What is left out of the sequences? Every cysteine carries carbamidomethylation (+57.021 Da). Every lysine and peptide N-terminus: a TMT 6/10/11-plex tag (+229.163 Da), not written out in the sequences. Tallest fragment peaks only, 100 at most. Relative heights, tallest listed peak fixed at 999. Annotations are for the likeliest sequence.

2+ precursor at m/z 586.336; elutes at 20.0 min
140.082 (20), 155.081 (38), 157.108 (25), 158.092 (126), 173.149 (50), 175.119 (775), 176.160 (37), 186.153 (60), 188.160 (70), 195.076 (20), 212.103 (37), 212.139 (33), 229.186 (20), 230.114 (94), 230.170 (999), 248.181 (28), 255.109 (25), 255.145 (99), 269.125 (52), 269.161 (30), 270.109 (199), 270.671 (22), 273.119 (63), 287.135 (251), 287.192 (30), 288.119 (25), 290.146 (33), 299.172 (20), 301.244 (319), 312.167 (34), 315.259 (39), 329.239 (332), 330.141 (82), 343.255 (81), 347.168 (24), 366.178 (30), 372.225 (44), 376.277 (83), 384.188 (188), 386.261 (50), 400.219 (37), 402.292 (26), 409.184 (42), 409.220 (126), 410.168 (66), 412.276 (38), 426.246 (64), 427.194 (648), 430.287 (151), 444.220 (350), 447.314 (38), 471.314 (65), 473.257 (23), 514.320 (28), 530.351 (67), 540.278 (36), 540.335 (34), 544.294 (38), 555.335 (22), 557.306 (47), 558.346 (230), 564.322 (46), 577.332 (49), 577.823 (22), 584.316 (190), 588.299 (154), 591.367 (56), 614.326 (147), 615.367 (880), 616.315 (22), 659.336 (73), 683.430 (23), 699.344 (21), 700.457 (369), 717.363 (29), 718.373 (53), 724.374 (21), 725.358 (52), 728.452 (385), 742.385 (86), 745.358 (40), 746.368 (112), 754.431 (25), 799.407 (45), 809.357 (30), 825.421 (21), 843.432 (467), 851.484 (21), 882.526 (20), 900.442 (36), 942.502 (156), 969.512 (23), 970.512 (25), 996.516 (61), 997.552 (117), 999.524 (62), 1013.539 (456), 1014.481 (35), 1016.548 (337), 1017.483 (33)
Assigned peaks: whole tag = 230.17; b4 = 615.37; y1 = 175.12; y4-NH3 = 427.19; y8 = 843.43; b5 = 728.45; a5 = 700.46; y4 = 444.22; b1 = 329.24; a1 = 301.24; internal-TQG = 287.14; b3 = 558.35; internal-PGD = 270.11; b2 = 430.29; y6 = 614.33; y1-NH3 = 158.09; b8 = 997.55; internal-TQ = 230.11; y7 = 742.39; y3-NH3 = 330.14; a3 = 530.35; y2-NH3 = 273.12; internal-TQG-H2O = 269.13; y7-NH3 = 725.36; parent-H2O^2 = 577.33; y5 = 557.31; internal-PG = 155.08; b2-H2O = 412.28; internal-TQ-H2O = 212.10; internal-TQGL = 400.22; y5-NH3 = 540.28; b3-H2O = 540.34; y2 = 290.15; a2 = 402.29; y1-H2O = 157.11; y3 = 347.17; parent-NH3^2 = 577.82; y7-H2O = 724.37; y8-H2O = 825.42; b7 = 882.53; internal-QGL = 299.17
Proposed sequence: VTQGLPGDR (confidence 99%)
Modifications: only the fixed ones; Formula: C47[13C]4H87N14[15N]O16; Calculated monoisotopic mass: 1170.6560 Da; Explained intensity: 67%; Cleavages seen: 8 of 8; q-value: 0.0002; Taxon: Rattus norvegicus; Measured neutral mass: 1170.657 Da; Residues whose order the peaks leave open: none
Likely interfering peptide: GWDASPGPR/2 at m/z 586.31, with y4 = 426.25; y6 = 584.32; b3 = 588.30; b4 = 659.34; y7 = 699.34; b5 = 746.37; b7 = 900.44

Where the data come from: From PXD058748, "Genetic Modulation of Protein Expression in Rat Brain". This sample is of Rattus norvegicus origin. Sample conditions: material: whole brain. Proteolysis was carried out with trypsin. Acquired on Orbitrap Fusion with HCD.